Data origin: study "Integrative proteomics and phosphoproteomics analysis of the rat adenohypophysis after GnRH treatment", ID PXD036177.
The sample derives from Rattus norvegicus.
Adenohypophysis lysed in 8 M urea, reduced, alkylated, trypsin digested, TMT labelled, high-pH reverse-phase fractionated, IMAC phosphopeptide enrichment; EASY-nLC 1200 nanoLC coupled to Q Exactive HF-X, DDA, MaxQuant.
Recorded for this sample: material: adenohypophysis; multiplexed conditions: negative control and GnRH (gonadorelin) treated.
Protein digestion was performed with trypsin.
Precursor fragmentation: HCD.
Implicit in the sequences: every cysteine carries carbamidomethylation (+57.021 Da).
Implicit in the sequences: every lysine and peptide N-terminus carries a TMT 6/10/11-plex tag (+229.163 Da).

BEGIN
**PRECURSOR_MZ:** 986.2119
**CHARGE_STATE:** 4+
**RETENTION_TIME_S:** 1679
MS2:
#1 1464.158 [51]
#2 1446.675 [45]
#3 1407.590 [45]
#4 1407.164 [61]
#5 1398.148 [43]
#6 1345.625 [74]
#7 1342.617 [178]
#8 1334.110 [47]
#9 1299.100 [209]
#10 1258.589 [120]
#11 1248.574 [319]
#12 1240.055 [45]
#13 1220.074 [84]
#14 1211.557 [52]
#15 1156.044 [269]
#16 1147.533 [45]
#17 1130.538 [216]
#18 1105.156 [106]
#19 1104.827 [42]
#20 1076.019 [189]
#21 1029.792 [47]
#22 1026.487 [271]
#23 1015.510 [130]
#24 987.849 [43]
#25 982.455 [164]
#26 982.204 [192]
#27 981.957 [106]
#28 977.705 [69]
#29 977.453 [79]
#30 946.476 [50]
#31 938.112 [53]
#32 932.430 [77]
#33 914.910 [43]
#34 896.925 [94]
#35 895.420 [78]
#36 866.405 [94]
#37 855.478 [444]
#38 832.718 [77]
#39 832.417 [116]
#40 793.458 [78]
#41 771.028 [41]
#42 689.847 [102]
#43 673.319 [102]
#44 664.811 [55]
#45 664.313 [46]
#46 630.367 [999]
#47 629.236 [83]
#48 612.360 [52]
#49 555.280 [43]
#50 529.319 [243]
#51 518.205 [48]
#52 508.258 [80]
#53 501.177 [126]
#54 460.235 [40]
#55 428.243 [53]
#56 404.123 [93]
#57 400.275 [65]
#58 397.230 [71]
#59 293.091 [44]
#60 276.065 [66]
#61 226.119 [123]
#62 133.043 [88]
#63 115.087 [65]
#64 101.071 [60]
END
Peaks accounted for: 793.458 (y4) | 397.230 (y4^2) | 689.847 (y9^2) | 460.235 (y9^3) | 832.417 (y12^2 +GVE) | 555.280 (y12^3) | 896.925 (y13^2 +E) | 946.476 (y14^2 +V) | 1026.487 (y15^2 +C) | 1076.019 (y16^2 +V) | 1156.044 (y17^2 +C) | 771.028 (y17^3) | 1220.074 (y18^2 +Q) | 1248.574 (y19^2 +G) | 832.718 (y19^3) | 1299.100 (y20^2 +T) | 866.405 (y20^3) | 1342.617 (y21^2 +S) | 895.420 (y21^3) | 938.112 (y22^3 +Q) | 1464.158 (y23^2 +D) | 1029.792 (y24^3 +C) | 1104.827 (y26^3 +PQ) | 400.275 (b2 +GI) | 529.319 (b3 +E) | 630.367 (b4 +T) | 855.478 (b6 +PQ) | 1015.510 (b7 +C) | 1130.538 (b8 +D) | 1258.589 (b9 +Q) | 1345.625 (b10 +S) | 1446.675 (b11 +T) | 1147.533 (y17-17^2) | 1211.557 (y18-17^2) | 1240.055 (y19-17^2) | 1334.110 (y21-17^2) | 1398.148 (y22-17^2) | 612.360 (b4-18) | 981.957 (precursor-17^4) | 226.119 (internal PQ) | 276.065 (internal CD) | 404.123 (internal QCD) | 501.177 (internal PQCD) | 629.236 (internal PQCDQ) | 101.071 (imm Q) | 133.043 (imm C(cam)) | 982.204 (precursor-17^4 M+1) | 982.455 (precursor-17^4 M+2) | 1105.156 (y26^3 M+1)
Interpretation: GIETPQCDQSTGQCVCVEGVEGPRCDKCTR (confidence 99%)
Mods: only the fixed ones
Theoretical neutral mass: 3940.8000 Da
Mass error: +4.7 ppm
Explained intensity: 88%
Cleavages seen: 18 of 29
Residues the ladder does not order: G1-I2, P5-Q6, G19-E21, G22-D26, K27-R30